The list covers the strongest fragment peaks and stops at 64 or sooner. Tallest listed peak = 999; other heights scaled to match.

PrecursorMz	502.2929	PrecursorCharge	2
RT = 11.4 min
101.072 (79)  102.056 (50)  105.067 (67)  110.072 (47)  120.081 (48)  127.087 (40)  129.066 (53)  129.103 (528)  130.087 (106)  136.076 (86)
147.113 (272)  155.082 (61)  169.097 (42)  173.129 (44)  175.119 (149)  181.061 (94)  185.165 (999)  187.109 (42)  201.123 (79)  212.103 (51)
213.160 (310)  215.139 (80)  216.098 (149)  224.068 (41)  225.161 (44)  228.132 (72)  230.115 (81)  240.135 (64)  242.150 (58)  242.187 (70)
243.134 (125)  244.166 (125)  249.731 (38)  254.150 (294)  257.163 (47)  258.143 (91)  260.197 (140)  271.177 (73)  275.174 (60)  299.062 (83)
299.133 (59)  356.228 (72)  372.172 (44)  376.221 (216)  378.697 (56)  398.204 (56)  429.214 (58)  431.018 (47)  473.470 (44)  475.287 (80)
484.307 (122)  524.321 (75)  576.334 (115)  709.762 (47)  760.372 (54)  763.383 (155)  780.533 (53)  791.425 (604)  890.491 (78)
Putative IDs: {"LVSQTVTQK": "99%"}
Modifications: none
Monoisotopic mass: 1002.5710 Da
Backbone bonds with an ion: 7 of 8
Measured neutral mass: 1002.571 Da
Labelled peaks:
- immonium Q, 101.072
- y1-H2O, 129.103
- y1-NH3, 130.087
- y1, 147.113
- VS-H2O internal, 169.097
- TV-CO internal, 173.129
- a2, 185.165
- VS internal, 187.109
- TV internal, 201.123
- QT-H2O internal, 212.103
- b2, 213.160
- SQ internal, 216.098
- QT internal, 230.115
- y2-H2O, 257.163
- y2-NH3, 258.143
- y2, 275.174
- y3, 376.221
- y4, 475.287
- y5, 576.334
- y7, 791.425
- y8, 890.491

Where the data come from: Enzymatic digestion was performed using trypsin. Which instrument and fragmentation? Q Exactive HF and HCD.